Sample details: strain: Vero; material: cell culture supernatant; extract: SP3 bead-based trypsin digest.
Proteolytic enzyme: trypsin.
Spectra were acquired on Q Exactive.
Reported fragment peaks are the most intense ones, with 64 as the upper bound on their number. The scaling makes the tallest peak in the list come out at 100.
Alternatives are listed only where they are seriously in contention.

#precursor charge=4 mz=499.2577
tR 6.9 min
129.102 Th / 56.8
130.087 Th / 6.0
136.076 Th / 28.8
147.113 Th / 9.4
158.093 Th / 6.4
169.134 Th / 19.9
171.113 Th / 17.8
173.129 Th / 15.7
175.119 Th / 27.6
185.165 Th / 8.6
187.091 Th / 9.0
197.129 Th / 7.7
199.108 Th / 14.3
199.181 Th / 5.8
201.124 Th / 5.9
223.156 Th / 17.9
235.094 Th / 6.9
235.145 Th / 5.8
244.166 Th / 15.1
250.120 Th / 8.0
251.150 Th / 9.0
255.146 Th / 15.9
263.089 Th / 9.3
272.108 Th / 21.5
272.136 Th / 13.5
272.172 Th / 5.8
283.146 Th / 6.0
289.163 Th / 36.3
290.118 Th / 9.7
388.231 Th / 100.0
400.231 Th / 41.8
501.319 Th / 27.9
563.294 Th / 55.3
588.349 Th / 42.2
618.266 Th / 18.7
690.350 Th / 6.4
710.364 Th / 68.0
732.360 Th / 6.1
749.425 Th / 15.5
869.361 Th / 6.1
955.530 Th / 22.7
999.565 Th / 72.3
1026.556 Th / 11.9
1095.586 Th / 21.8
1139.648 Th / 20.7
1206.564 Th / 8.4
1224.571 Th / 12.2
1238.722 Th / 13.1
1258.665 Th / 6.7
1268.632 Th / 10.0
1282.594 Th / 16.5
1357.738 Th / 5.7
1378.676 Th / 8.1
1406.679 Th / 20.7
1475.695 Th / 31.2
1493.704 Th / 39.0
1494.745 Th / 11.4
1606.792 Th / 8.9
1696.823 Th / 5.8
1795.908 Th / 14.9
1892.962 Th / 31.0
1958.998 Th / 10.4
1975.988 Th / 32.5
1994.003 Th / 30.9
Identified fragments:
m/z 175.119: y1
m/z 289.163: y2
m/z 388.231: y3
m/z 501.319: y4
m/z 588.349: y5
m/z 1696.823: y15
m/z 1795.908: y16
m/z 1892.962: y17
m/z 199.108: b2
m/z 1406.679: b13
m/z 1493.704: b14
m/z 1606.792: b15
m/z 158.093: y1-NH3
m/z 272.136: y2-NH3
m/z 1475.695: b14-H2O
m/z 171.113: a2
m/z 1378.676: a13
m/z 1994.003: p
Proposed sequence: TPVSEKVTKCCTESLVNR
How sure: 90%
Calculated monoisotopic mass: 1992.9972 Da
Bond coverage: 8 of 17
Observed mass: 1993.002 Da
Residues whose order the peaks leave open: S4-E13
Probably co-isolated: CSVFYGAPR, 2+, precursor 500.24. Ions: y2 272.172, b3 290.118, y4 400.231, y5 563.294, y6 710.364